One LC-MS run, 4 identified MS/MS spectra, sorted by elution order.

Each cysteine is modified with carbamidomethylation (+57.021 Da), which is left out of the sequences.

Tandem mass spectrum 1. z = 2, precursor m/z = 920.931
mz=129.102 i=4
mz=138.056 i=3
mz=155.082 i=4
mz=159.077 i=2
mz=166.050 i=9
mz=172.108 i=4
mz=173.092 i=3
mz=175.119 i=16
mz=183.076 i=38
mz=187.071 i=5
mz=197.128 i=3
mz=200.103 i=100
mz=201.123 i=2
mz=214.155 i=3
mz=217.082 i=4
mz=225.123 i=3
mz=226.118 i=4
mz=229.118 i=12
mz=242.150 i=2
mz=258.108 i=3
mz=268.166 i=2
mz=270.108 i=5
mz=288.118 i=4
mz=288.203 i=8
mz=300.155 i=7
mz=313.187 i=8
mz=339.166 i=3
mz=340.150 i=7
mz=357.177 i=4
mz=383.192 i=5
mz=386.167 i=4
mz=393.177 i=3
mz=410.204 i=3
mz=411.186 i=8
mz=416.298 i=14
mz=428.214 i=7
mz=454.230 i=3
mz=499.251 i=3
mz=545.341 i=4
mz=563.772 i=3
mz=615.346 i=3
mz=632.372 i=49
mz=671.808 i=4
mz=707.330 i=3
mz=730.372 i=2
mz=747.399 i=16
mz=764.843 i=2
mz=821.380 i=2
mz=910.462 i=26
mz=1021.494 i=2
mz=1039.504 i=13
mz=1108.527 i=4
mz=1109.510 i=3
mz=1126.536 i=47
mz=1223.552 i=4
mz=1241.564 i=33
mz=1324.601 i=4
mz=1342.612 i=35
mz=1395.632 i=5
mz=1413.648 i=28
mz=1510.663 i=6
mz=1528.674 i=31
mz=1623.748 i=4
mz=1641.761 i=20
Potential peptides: {"AQLDATDSEYDSEKLR": "high, 99%"}
Share of listed intensity explained: 92%
Cleavages seen: 14 of 15
Protein match: Chaperonin GroEL (groEL, Q73NH7)
Protein's organism: Treponema denticola
Annotated peaks:
mz=129.102 i=4 id=?
mz=138.056 i=3 id=?
mz=155.082 i=4 id=internal AT-H2O
mz=159.077 i=2 id=internal DA-CO
mz=166.050 i=9 id=?
mz=172.108 i=4 id=a2
mz=173.092 i=3 id=internal AT
mz=175.119 i=16 id=y1
mz=183.076 i=38 id=b2-NH3
mz=187.071 i=5 id=internal DA
mz=197.128 i=3 id=?
mz=200.103 i=100 id=b2
mz=201.123 i=2 id=internal LD-CO
mz=214.155 i=3 id=internal QL-CO
mz=217.082 i=4 id=internal TD
mz=225.123 i=3 id=?
mz=226.118 i=4 id=?
mz=229.118 i=12 id=internal LD
mz=242.150 i=2 id=internal QL
mz=258.108 i=3 id=?
mz=268.166 i=2 id=?
mz=270.108 i=5 id=internal DAT-H2O
mz=288.118 i=4 id=internal DAT
mz=288.203 i=8 id=y2
mz=300.155 i=7 id=internal LDA
mz=313.187 i=8 id=b3
mz=339.166 i=3 id=?
mz=340.150 i=7 id=?
mz=357.177 i=4 id=internal QLD
mz=383.192 i=5 id=?
mz=386.167 i=4 id=?
mz=393.177 i=3 id=?
mz=410.204 i=3 id=b4-H2O
mz=411.186 i=8 id=b4-NH3
mz=416.298 i=14 id=y3
mz=428.214 i=7 id=b4
mz=454.230 i=3 id=?
mz=499.251 i=3 id=b5
mz=545.341 i=4 id=y4
mz=563.772 i=3 id=y9²⁺
mz=615.346 i=3 id=y5-NH3
mz=632.372 i=49 id=y5
mz=671.808 i=4 id=y11²⁺
mz=707.330 i=3 id=y12²⁺
mz=730.372 i=2 id=y6-NH3
mz=747.399 i=16 id=y6
mz=764.843 i=2 id=y13²⁺
mz=821.380 i=2 id=y14²⁺
mz=910.462 i=26 id=y7
mz=1021.494 i=2 id=y8-H2O
mz=1039.504 i=13 id=y8
mz=1108.527 i=4 id=y9-H2O
mz=1109.510 i=3 id=y9-NH3
mz=1126.536 i=47 id=y9
mz=1223.552 i=4 id=y10-H2O
mz=1241.564 i=33 id=y10
mz=1324.601 i=4 id=y11-H2O
mz=1342.612 i=35 id=y11
mz=1395.632 i=5 id=y12-H2O
mz=1413.648 i=28 id=y12
mz=1510.663 i=6 id=y13-H2O
mz=1528.674 i=31 id=y13
mz=1623.748 i=4 id=y14-H2O
mz=1641.761 i=20 id=y14

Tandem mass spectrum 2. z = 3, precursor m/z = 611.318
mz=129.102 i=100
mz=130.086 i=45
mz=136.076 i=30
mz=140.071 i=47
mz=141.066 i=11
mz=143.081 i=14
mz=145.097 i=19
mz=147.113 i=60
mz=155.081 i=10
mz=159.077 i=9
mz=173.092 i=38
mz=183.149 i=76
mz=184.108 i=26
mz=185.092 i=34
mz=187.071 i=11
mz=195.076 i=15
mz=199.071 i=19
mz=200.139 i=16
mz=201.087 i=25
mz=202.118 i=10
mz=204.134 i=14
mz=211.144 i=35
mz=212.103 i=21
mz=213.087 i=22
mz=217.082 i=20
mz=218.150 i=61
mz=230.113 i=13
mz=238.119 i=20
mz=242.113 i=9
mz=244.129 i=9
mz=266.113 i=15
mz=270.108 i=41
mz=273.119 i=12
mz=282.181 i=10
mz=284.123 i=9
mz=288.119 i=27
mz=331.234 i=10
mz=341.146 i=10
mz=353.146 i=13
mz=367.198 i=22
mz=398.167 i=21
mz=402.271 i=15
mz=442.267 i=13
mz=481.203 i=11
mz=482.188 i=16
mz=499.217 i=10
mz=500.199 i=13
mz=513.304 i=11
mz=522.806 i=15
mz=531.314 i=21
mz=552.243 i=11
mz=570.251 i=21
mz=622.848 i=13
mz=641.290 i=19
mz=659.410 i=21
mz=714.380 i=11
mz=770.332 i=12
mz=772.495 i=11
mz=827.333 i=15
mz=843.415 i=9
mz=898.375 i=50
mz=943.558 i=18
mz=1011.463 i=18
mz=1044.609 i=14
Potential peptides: {"QTADTAAETGNLKEAIAK": "high, 99%"}
Share of listed intensity explained: 51%
Cleavages seen: 11 of 17
Protein match: Treponemal membrane protein, putative (TDE_2432, Q73JI6)
Protein's organism: Treponema denticola
Annotated peaks:
mz=129.102 i=100 id=y1-H2O
mz=130.086 i=45 id=y1-NH3
mz=136.076 i=30 id=?
mz=140.071 i=47 id=?
mz=141.066 i=11 id=?
mz=143.081 i=14 id=?
mz=145.097 i=19 id=?
mz=147.113 i=60 id=y1
mz=155.081 i=10 id=?
mz=159.077 i=9 id=?
mz=173.092 i=38 id=?
mz=183.149 i=76 id=?
mz=184.108 i=26 id=?
mz=185.092 i=34 id=?
mz=187.071 i=11 id=?
mz=195.076 i=15 id=?
mz=199.071 i=19 id=?
mz=200.139 i=16 id=y2-H2O
mz=201.087 i=25 id=?
mz=202.118 i=10 id=a2
mz=204.134 i=14 id=?
mz=211.144 i=35 id=?
mz=212.103 i=21 id=b2-H2O
mz=213.087 i=22 id=b2-NH3
mz=217.082 i=20 id=?
mz=218.150 i=61 id=y2
mz=230.113 i=13 id=b2
mz=238.119 i=20 id=?
mz=242.113 i=9 id=?
mz=244.129 i=9 id=internal TAA
mz=266.113 i=15 id=?
mz=270.108 i=41 id=internal TAD-H2O
mz=273.119 i=12 id=internal TGN
mz=282.181 i=10 id=?
mz=284.123 i=9 id=b3-NH3
mz=288.119 i=27 id=internal TAD
mz=331.234 i=10 id=y3
mz=341.146 i=10 id=?
mz=353.146 i=13 id=?
mz=367.198 i=22 id=?
mz=398.167 i=21 id=b4-H2O
mz=402.271 i=15 id=y4
mz=442.267 i=13 id=internal LKEA
mz=481.203 i=11 id=?
mz=482.188 i=16 id=?
mz=499.217 i=10 id=b5-H2O
mz=500.199 i=13 id=b5-NH3
mz=513.304 i=11 id=y5-H2O
mz=522.806 i=15 id=y10²⁺
mz=531.314 i=21 id=y5
mz=552.243 i=11 id=?
mz=570.251 i=21 id=b6-H2O
mz=622.848 i=13 id=y12²⁺
mz=641.290 i=19 id=b7-H2O
mz=659.410 i=21 id=y6
mz=714.380 i=11 id=?
mz=770.332 i=12 id=b8-H2O
mz=772.495 i=11 id=y7
mz=827.333 i=15 id=?
mz=843.415 i=9 id=b17²⁺
mz=898.375 i=50 id=?
mz=943.558 i=18 id=y9
mz=1011.463 i=18 id=?
mz=1044.609 i=14 id=y10

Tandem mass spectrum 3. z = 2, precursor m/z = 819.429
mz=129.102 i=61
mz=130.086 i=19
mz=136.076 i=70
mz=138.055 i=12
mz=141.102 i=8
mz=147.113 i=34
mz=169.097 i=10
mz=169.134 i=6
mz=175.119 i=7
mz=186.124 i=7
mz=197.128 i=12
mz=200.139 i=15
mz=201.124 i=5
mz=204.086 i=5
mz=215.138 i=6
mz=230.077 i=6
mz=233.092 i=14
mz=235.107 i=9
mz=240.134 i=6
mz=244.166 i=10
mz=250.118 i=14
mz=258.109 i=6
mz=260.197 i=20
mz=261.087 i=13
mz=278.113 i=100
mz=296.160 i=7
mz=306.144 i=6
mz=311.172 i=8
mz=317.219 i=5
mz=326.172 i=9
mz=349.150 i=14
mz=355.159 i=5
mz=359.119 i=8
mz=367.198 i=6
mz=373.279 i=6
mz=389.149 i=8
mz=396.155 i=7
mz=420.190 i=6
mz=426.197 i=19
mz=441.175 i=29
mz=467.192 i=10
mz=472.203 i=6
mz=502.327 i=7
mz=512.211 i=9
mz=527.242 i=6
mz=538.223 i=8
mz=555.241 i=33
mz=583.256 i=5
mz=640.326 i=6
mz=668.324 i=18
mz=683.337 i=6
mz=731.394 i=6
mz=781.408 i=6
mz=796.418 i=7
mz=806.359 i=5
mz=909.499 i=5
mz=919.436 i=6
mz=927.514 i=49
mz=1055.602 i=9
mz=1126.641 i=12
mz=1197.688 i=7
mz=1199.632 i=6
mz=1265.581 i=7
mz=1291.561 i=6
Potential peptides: {"YNYAAKPVNDEILK": "high, 99%"}
Share of listed intensity explained: 75%
Cleavages seen: 10 of 13
Protein match: Glucose-6-phosphate isomerase (pgi, Q73K18)
Protein's organism: Treponema denticola
Annotated peaks:
mz=129.102 i=61 id=y1-H2O
mz=130.086 i=19 id=y1-NH3
mz=136.076 i=70 id=imm Y
mz=138.055 i=12 id=?
mz=141.102 i=8 id=?
mz=147.113 i=34 id=y1
mz=169.097 i=10 id=?
mz=169.134 i=6 id=internal PV-CO
mz=175.119 i=7 id=?
mz=186.124 i=7 id=?
mz=197.128 i=12 id=internal PV
mz=200.139 i=15 id=internal AK
mz=201.124 i=5 id=?
mz=204.086 i=5 id=?
mz=215.138 i=6 id=?
mz=230.077 i=6 id=internal ND
mz=233.092 i=14 id=?
mz=235.107 i=9 id=internal YA
mz=240.134 i=6 id=?
mz=244.166 i=10 id=?
mz=250.118 i=14 id=a2
mz=258.109 i=6 id=?
mz=260.197 i=20 id=y2
mz=261.087 i=13 id=b2-NH3
mz=278.113 i=100 id=b2
mz=296.160 i=7 id=?
mz=306.144 i=6 id=internal YAA
mz=311.172 i=8 id=internal PVN
mz=317.219 i=5 id=?
mz=326.172 i=9 id=?
mz=349.150 i=14 id=internal NYA
mz=355.159 i=5 id=?
mz=359.119 i=8 id=internal NDE
mz=367.198 i=6 id=?
mz=373.279 i=6 id=y3
mz=389.149 i=8 id=?
mz=396.155 i=7 id=?
mz=420.190 i=6 id=internal NYAA
mz=426.197 i=19 id=internal PVND
mz=441.175 i=29 id=b3
mz=467.192 i=10 id=?
mz=472.203 i=6 id=internal NDEI
mz=502.327 i=7 id=y4
mz=512.211 i=9 id=b4
mz=527.242 i=6 id=?
mz=538.223 i=8 id=?
mz=555.241 i=33 id=internal PVNDE
mz=583.256 i=5 id=b5
mz=640.326 i=6 id=?
mz=668.324 i=18 id=internal PVNDEI
mz=683.337 i=6 id=?
mz=731.394 i=6 id=y6
mz=781.408 i=6 id=?
mz=796.418 i=7 id=?
mz=806.359 i=5 id=?
mz=909.499 i=5 id=y8-H2O
mz=919.436 i=6 id=?
mz=927.514 i=49 id=y8
mz=1055.602 i=9 id=y9
mz=1126.641 i=12 id=y10
mz=1197.688 i=7 id=y11
mz=1199.632 i=6 id=?
mz=1265.581 i=7 id=b11
mz=1291.561 i=6 id=?

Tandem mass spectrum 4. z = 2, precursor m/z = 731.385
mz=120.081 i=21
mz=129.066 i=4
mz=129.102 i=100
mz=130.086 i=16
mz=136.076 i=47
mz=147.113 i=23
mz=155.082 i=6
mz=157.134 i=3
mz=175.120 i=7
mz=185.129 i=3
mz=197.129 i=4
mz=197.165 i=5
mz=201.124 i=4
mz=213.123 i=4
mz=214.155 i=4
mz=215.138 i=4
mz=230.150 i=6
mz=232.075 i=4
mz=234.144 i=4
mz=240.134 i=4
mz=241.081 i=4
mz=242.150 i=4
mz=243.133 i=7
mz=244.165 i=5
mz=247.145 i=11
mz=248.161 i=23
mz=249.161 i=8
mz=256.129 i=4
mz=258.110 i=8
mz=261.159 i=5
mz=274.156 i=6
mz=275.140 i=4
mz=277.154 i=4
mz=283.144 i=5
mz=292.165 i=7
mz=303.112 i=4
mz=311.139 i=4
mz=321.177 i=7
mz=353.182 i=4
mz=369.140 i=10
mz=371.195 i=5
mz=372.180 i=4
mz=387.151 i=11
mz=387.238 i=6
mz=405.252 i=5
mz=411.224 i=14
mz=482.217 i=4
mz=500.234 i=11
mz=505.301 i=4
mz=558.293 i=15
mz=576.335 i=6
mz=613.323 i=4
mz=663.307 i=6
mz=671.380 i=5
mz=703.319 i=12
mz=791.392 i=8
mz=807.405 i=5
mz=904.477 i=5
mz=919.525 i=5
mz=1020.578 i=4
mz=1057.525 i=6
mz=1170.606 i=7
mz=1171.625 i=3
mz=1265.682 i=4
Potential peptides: {"KYIEEQIFYTK": "high, 99%"}
Share of listed intensity explained: 65%
Cleavages seen: 7 of 10
Protein match: DUF4954 domain-containing protein (TDE_0846, Q73PF3)
Protein's organism: Treponema denticola
Annotated peaks:
mz=120.081 i=21 id=imm F
mz=129.066 i=4 id=?
mz=129.102 i=100 id=y1-H2O
mz=130.086 i=16 id=y1-NH3
mz=136.076 i=47 id=imm Y
mz=147.113 i=23 id=y1
mz=155.082 i=6 id=?
mz=157.134 i=3 id=?
mz=175.120 i=7 id=?
mz=185.129 i=3 id=?
mz=197.129 i=4 id=?
mz=197.165 i=5 id=?
mz=201.124 i=4 id=?
mz=213.123 i=4 id=?
mz=214.155 i=4 id=?
mz=215.138 i=4 id=?
mz=230.150 i=6 id=y2-H2O
mz=232.075 i=4 id=?
mz=234.144 i=4 id=?
mz=240.134 i=4 id=?
mz=241.081 i=4 id=?
mz=242.150 i=4 id=?
mz=243.133 i=7 id=?
mz=244.165 i=5 id=?
mz=247.145 i=11 id=?
mz=248.161 i=23 id=y2
mz=249.161 i=8 id=?
mz=256.129 i=4 id=?
mz=258.110 i=8 id=?
mz=261.159 i=5 id=?
mz=274.156 i=6 id=b2-H2O
mz=275.140 i=4 id=b2-NH3
mz=277.154 i=4 id=?
mz=283.144 i=5 id=?
mz=292.165 i=7 id=b2
mz=303.112 i=4 id=?
mz=311.139 i=4 id=?
mz=321.177 i=7 id=?
mz=353.182 i=4 id=internal EQI-H2O
mz=369.140 i=10 id=internal EEQ-H2O
mz=371.195 i=5 id=internal EQI
mz=372.180 i=4 id=internal IEE
mz=387.151 i=11 id=internal EEQ
mz=387.238 i=6 id=b3-H2O
mz=405.252 i=5 id=b3
mz=411.224 i=14 id=y3
mz=482.217 i=4 id=?
mz=500.234 i=11 id=internal IEEQ
mz=505.301 i=4 id=?
mz=558.293 i=15 id=y4
mz=576.335 i=6 id=?
mz=613.323 i=4 id=?
mz=663.307 i=6 id=?
mz=671.380 i=5 id=y5
mz=703.319 i=12 id=?
mz=791.392 i=8 id=b6
mz=807.405 i=5 id=?
mz=904.477 i=5 id=b7
mz=919.525 i=5 id=?
mz=1020.578 i=4 id=?
mz=1057.525 i=6 id=y8
mz=1170.606 i=7 id=y9
mz=1171.625 i=3 id=?
mz=1265.682 i=4 id=?

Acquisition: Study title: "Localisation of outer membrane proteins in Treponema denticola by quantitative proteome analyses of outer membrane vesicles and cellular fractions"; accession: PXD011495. The sample originates from Treponema denticola ATCC 35405. Sample conditions: strain: ATCC 35405. The peptides result from digestion with trypsin. The instrument used was Q Exactive.